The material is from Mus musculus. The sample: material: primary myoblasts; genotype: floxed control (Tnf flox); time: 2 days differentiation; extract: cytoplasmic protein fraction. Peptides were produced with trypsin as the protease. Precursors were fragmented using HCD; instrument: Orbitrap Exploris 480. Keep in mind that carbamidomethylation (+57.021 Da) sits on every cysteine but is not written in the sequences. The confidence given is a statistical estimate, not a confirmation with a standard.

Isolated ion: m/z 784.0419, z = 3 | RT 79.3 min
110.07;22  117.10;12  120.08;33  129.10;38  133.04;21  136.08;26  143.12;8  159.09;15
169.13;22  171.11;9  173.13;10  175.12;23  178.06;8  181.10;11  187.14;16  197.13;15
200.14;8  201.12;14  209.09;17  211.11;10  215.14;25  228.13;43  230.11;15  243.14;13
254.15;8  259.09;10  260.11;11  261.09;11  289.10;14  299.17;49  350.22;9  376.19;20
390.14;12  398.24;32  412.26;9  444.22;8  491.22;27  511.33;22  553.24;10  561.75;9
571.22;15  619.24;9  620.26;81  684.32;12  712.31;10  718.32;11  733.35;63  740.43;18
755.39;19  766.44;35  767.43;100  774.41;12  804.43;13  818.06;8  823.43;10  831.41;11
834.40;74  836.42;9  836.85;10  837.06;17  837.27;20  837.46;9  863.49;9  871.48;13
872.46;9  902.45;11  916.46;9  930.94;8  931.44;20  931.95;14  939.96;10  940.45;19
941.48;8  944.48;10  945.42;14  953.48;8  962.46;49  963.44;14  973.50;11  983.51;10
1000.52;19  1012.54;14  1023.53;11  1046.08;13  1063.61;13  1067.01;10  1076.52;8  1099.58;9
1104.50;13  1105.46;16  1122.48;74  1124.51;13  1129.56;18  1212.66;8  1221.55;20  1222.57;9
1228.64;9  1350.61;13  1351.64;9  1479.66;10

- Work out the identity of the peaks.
  m/z 175.12: y1 +R
m/z 376.19: y3 +NS
m/z 491.22: y4 +D
m/z 620.26: y5 +E
m/z 733.35: y6 +I
m/z 834.40: y7 +T
m/z 962.46: y8 +Q
m/z 1122.48: y9 +C
m/z 561.75: y9 2+
m/z 1221.55: y10 +V
m/z 1350.61: y11 +E
m/z 1479.66: y12 +E
m/z 228.13: b2 +VQ
m/z 299.17: b3 +A
m/z 398.24: b4 +V
m/z 511.33: b5 +I
m/z 740.43: b7 +TQ
m/z 871.48: b8 +M
m/z 1000.52: b9 +E
m/z 1129.56: b10 +E
m/z 1228.64: b11 +V
m/z 945.42: y8-NH3
m/z 1105.46: y9-NH3
m/z 553.24: y9-NH3 2+
m/z 211.11: b2-NH3
m/z 200.14: a2
m/z 143.12: int AV-CO
m/z 171.11: int AV
m/z 187.14: int IT-CO
m/z 197.13: int IT-H2O
m/z 215.14: int IT
m/z 230.11: int TQ
m/z 243.14: int IE
m/z 259.09: int EE
m/z 260.11: int QM
m/z 261.09: int ME
m/z 289.10: int CQ
m/z 390.14: int CQT
m/z 412.26: int QAVI
m/z 133.04: C(cam) immonium

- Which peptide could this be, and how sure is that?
  VQAVITQMEEVCQTIEDNSR [99%]

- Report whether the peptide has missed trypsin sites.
  Count: 0.

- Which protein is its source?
  Tripartite motif-containing protein 54 (Trim54, Q9ERP3), residues 188 to 207.

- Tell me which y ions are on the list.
  y1, y3, y4, y5, y6, y7, y8, y9, y10, y11 and y12.

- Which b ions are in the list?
  b2, b3, b4, b5, b7, b8, b9, b10 and b11.